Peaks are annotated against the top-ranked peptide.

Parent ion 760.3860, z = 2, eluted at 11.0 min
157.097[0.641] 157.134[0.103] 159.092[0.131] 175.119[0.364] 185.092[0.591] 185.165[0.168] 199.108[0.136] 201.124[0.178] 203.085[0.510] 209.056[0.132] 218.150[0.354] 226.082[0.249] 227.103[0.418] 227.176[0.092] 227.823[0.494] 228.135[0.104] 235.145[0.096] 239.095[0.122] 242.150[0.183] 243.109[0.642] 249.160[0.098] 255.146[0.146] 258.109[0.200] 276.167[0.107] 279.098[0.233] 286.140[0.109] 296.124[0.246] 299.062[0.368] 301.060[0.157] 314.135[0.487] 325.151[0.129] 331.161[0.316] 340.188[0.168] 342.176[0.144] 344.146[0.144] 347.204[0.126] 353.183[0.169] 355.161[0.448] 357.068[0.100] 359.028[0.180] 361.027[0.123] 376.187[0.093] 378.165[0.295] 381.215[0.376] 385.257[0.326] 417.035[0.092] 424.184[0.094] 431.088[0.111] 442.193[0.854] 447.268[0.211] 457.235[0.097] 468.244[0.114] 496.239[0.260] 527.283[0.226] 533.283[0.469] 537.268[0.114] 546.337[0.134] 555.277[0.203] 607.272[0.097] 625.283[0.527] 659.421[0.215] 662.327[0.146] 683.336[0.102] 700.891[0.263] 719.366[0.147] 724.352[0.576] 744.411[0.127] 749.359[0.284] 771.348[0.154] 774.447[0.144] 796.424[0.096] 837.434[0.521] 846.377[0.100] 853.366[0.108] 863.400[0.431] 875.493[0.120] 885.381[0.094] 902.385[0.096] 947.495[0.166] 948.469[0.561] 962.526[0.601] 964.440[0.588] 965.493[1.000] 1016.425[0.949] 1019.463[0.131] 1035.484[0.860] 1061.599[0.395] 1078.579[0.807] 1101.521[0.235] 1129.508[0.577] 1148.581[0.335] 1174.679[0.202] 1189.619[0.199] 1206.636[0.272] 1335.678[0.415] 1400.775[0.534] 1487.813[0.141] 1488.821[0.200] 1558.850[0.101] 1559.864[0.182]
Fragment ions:
157.097,a2
185.092,b2
201.124,y2-NH3
218.150,y2
286.140,a3
296.124,b3-H2O
314.135,b3
344.146,int. VED
355.161,int. PEQ
381.215,y3
424.184,b4-H2O
442.193,b4
468.244,int. PEQI
496.239,y4
527.283,a5
537.268,b5-H2O
555.277,b5
607.272,y5-H2O
625.283,y5
683.336,b6
724.352,y6
796.424,b7
837.434,y7
948.469,y8-NH3
965.493,y8
1078.579,y9
1189.619,y10-NH3
1206.636,y10
1335.678,y11
Match: SPEQIQLVEDYAK
Conf.: confident, 99%
Molecular formula: C67H106N16O24; Monoisotopic mass: 1518.7566 Da; Explained intensity: 38%; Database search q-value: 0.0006; Precursor neutral mass: 1518.757 Da; Residues whose order the peaks leave open: S1-P2, A12-K13

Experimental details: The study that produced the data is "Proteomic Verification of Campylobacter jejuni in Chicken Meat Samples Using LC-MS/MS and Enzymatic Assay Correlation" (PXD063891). Recorded for this sample: material: bacterial colonies isolated from retail chicken meat; medium: selective agar, microaerobic, 37 °C; extract: whole-cell lysate, in-gel trypsin digest. Digestion of the proteins employed trypsin. Measurements were performed with Orbitrap Exploris 240 as the instrument.